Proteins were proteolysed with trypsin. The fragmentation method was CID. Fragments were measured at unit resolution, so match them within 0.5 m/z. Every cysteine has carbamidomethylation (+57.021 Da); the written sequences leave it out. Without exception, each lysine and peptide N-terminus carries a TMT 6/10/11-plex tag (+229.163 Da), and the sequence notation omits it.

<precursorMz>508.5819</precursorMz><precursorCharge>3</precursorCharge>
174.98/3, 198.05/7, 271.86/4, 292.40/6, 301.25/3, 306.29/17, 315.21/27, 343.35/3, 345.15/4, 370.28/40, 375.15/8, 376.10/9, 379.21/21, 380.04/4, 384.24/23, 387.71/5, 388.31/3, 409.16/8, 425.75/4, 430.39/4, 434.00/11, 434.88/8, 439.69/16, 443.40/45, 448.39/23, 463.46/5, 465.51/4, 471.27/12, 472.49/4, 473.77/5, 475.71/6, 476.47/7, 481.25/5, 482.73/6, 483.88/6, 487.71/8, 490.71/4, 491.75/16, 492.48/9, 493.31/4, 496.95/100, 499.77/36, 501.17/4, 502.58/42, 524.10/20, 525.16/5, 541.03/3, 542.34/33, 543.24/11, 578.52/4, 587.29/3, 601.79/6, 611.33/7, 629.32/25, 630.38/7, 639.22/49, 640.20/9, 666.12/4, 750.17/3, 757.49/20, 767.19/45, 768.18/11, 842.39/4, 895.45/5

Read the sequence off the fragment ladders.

Precursor record: m/z 508.5819 | charge 3+ | neutral mass 1522.724 Da.

y ladder (C-terminus first), start = water + proton (19.018):
y 409.16: +390.14 = a gap, not read here
y 524.10: +114.94 = D
y 639.22: +115.12 = D
y 767.19: +127.97 = Q
y 895.45: +128.26 = Q
Taking the last y ion from MH+ leaves 628.28 = a gap, not read here

b fragments, read from the N-terminus, starting with one proton (1.007):
b1 343.35: +342.34 = L/I with the terminal +229.16
b2 471.27: +127.92 = Q
b3 542.34: +71.07 = A
b4 629.32: +86.98 = S
b5 757.49: +128.17 = Q

What the steps support is LQASQQDD[390.14 Da]; they leave the rest open. Leu and Ile weigh the same, so both are written L.

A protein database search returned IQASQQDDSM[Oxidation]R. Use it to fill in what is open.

390.14 = SM[Oxidation]R (calculated 390.169)
Total: 1522.725 Da calculated, 1522.724 Da from the precursor.

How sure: confident, 99%
Explained peaks:
ion	m/z
y3	409.16
y4	524.10
y5	639.22
y6	767.19
y6^2+	384.24
y7	895.45
y7^2+	448.39
b1	343.35
b2	471.27
b3	542.34
b4	629.32
b5	757.49
b5^2+	379.21
b6^2+	443.40
b9^2+	601.79
b4-18	611.33
b5-18^2+	370.28
a1	315.21
y8^2+ or b7-18^2+	491.75
p-18^3+	502.58
y4 13C	525.16
b3 13C	543.24
b4 13C	630.38
y5 13C	640.20
y6 13C	768.18